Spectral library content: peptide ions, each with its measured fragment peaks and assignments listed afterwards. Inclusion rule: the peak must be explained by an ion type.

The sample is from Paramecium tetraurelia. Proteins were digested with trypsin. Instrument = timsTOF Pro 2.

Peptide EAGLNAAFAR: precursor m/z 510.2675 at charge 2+
173.091 220 a2
175.118 90 y1
183.076 198 b2-H2O
186.087 90 int. NA
201.086 172 b2
228.133 121 int. LN
242.149 84 int. AGL
258.107 91 b3
353.180 82 b4-H2O
393.222 192 y3
464.260 297 y4
535.297 466 y5
538.258 97 b6-H2O
632.313 202 y6-NH3
649.341 999 y6
819.449 637 y8
Assignment confidence: 99%

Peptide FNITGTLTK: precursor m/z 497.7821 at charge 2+
120.081 999 imm F
129.103 99 y1-H2O
147.113 98 y1
215.137 78 int. IT
262.117 661 b2
519.313 348 y5
620.358 549 y6
733.439 521 y7
847.492 207 y8
Assignment confidence: 99%